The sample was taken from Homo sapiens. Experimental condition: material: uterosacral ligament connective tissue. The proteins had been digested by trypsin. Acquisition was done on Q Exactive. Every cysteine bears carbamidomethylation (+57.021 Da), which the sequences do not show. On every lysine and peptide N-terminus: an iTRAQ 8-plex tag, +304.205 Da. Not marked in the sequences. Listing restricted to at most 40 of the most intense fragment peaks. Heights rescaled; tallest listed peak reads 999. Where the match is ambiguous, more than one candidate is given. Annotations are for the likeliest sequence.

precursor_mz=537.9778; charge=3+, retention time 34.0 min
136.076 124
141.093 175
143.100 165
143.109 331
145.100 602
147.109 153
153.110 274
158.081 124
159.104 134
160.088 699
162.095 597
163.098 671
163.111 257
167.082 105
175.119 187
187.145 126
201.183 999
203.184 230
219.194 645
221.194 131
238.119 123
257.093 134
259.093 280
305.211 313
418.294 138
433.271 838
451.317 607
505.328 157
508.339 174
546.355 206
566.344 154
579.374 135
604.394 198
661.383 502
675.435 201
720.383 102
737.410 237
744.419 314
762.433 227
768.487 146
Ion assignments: 451.317 [y1 +K] | 566.344 [y2 +D] | 737.410 [y4 +GN] | 433.271 [b1 +Q] | 546.355 [b2 +L] | 661.383 [b3 +D] | 762.433 [b4 +T] | 720.383 [y4-NH3] | 744.419 [b4-H2O] | 305.211 [whole tag]
Possible peptides: {"QLDTLGNDK": 0.99}
PTMs: only the fixed ones
Theoretical neutral mass: 1610.9089 Da
Error: +1.6 ppm
Backbone bonds with an ion: 7 of 8
Source protein: Keratin, type II cytoskeletal 4 (KRT4, P19013)
Taxon: Homo sapiens
Residues the ladder does not order: G6-N7